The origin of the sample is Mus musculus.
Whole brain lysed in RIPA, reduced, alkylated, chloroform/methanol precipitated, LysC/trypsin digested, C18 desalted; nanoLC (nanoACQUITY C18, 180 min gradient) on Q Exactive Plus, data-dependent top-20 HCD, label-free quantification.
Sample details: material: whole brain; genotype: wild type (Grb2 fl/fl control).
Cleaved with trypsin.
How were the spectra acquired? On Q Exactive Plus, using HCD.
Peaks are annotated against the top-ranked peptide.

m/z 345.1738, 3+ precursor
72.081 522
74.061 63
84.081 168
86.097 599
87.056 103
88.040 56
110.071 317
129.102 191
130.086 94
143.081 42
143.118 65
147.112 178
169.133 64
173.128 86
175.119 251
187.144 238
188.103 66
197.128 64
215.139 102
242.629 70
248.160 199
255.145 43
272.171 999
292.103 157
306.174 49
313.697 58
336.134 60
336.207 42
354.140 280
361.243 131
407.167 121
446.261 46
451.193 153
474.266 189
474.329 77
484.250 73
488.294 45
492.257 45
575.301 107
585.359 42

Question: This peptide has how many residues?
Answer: Residues: 9.

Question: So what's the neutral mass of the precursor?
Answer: It comes to 1032.500 Da, via (m/z − 1.00728) × 3.

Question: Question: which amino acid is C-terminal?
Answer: R (arginine).

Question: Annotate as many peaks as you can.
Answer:
y1: 175.119
y2: 272.171
y4: 484.250
y4(2+): 242.629
b3: 354.140
b4: 451.193
y2-17: 255.145
b3-18: 336.134
internal-PV-28: 169.133
internal-PV: 197.128
V immonium: 72.081
T immonium: 74.061
D immonium: 88.040
H immonium: 110.071

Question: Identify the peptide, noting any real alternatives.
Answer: HTDPVPDPR
Estimated confidence: 99%